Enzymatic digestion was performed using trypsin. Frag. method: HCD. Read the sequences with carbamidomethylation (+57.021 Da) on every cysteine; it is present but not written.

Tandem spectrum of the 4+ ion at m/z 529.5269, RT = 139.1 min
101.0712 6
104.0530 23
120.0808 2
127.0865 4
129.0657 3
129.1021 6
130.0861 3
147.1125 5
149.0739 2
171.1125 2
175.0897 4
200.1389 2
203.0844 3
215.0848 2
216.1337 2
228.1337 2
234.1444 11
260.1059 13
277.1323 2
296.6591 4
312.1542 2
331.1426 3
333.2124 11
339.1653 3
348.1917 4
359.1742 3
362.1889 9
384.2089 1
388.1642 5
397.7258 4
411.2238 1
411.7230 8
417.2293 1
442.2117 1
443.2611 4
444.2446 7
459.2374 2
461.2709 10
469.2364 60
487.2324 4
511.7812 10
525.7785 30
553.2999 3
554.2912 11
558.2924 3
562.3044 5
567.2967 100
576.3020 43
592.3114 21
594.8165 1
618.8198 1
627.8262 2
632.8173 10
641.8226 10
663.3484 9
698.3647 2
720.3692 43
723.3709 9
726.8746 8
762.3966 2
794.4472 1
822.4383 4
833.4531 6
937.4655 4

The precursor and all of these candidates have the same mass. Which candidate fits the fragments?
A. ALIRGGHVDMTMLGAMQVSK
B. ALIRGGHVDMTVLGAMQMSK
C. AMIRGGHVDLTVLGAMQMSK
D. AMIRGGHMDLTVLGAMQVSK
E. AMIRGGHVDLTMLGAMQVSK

E, peptide AMIRGGHVDLTMLGAMQVSK.

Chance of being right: 0.99
Labelled peaks: 147.11: y1, 234.14: y2, 333.21: y3, 461.27: y4, 592.31: y5, 296.66: y5++, 663.35: y6, 720.37: y7, 833.45: y8, 417.23: y8++, 203.08: b2, 723.37: b7, 362.19: b7++, 822.44: b8, 411.72: b8++, 937.47: b9, 469.24: b9++, 525.78: b10++, 576.30: b11++, 641.82: b12++, 698.36: b13++, 726.87: b14++, 762.40: b15++, 129.10: y1-H2O, 130.09: y1-NH3, 216.13: y2-H2O, 443.26: y4-H2O, 444.24: y4-NH3, 567.30: b11-H2O++, 632.82: b12-H2O++, 175.09: a2, 794.45: a8, 129.07: internal GA, 171.11: internal LG, 200.14: internal QV-CO, 228.13: internal QV, 260.11: internal MQ, 331.14: internal AMQ, 359.17: internal MQV, 388.16: internal GAMQ, 101.07: immonium Q, 104.05: immonium M